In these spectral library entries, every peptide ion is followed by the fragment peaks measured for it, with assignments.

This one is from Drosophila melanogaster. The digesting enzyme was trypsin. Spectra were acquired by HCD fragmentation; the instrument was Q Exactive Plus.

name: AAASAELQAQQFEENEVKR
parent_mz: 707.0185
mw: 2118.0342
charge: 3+
masses: [894.451, 781.366, 780.363, 369.141, 893.448, 1025.491, 874.436, 909.951, 175.119, 953.471, 1096.525, 809.912, 1085.582, 988.984, 298.104, 689.345, 258.109, 316.114, 201.087, 212.103, 1050.521, 693.329, 753.370, 214.119, 500.181, 1178.583, 1084.583, 845.484, 270.109, 353.183, 1024.492, 283.140, 442.194, 744.853, 1377.676, 732.400, 159.077, 697.835, 1044.582, 387.151]
heights: [100, 99, 78, 68, 63, 59, 50, 43, 41, 41, 36, 35, 31, 30, 28, 26, 24, 24, 24, 23, 21, 20, 19, 19, 18, 17, 17, 17, 17, 17, 17, 16, 16, 15, 14, 14, 14, 13, 13, 13]
ann: [null, null, null, null, null, null, "y14²⁺", "y15²⁺", "y1", "y16²⁺", null, "y13²⁺", null, "y17²⁺", null, "y11²⁺", null, null, null, null, "y8", null, "y12²⁺", "b3", null, "y9", null, null, null, null, null, "b4-H2O", null, "y12-NH3²⁺", "y11", null, null, null, null, null]
Est. probability: 0.99

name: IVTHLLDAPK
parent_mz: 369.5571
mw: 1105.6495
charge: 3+
masses: [86.097, 397.232, 447.756, 185.165, 244.166, 656.398, 497.291, 239.114, 315.203, 110.072, 543.313, 147.113, 793.458, 173.129, 129.102, 338.182, 84.081, 355.070, 430.229, 352.198, 226.155, 195.088, 451.267, 651.343, 679.378, 213.160, 251.150, 580.309, 201.124, 488.284, 222.087, 550.297, 750.416, 211.119, 97.171, 180.102, 438.751, 120.081, 479.262, 167.093]
heights: [100, 30, 24, 19, 18, 17, 14, 13, 12, 9, 8, 6, 6, 6, 6, 6, 5, 5, 4, 4, 4, 4, 4, 4, 3, 3, 3, 3, 3, 3, 3, 3, 3, 3, 3, 2, 2, 2, 2, 2]
ann: ["immonium L/I", "y7²⁺", "y8²⁺", "a2", "y2", "y6", "y9²⁺", "int. TH", "y3", "immonium H", "y5", "y1", "y7", "int. VT-CO", "y1-H2O", "int. VTH", "immonium K-NH3", null, "y4", "int. THL", "y2-H2O", null, "b4", null, null, "b2", "int. HL", null, "int. VT", "y9-H2O²⁺", null, null, null, "int. TH-CO", null, null, "y8-H2O²⁺", null, "int. HLLD", null]
Est. probability: 0.99